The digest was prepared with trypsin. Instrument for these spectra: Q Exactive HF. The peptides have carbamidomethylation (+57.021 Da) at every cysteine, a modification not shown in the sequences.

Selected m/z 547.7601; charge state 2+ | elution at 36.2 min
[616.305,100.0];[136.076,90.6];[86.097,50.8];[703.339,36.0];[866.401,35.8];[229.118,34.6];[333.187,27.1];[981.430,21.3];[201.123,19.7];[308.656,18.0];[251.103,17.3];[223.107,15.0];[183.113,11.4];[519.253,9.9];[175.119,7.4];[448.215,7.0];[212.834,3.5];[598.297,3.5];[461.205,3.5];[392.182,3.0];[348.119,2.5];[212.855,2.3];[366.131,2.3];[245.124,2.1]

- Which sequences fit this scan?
  LDYSPADASR 99%

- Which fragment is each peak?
  imm(L/I) 86.097, imm(Y) 136.076, y1 175.119, a2 201.123, int(YS-CO) 223.107, b2 229.118, y2-NH3 245.124, int(YS) 251.103, y6^2+ 308.656, y3 333.187, int(DYS-H2O) 348.119, int(DYS) 366.131, b3 392.182, y4 448.215, b4-H2O 461.205, y5 519.253, y6-H2O 598.297, y6 616.305, y7 703.339, y8 866.401, y9 981.430

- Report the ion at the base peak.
  The ion y6 gives the peak at m/z 616.305; it corresponds to the last 6 residues (PADASR), charge 1+.

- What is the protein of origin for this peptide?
  Leucyl aminopeptidase (NMQ05_08370, A0ACD4BAJ5, Microbacterium maritypicum), residues 229 to 238 (not unique: other genes encoding it, 1).

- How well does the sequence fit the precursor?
  Expected m/z 547.7593; deviation +1.5 ppm.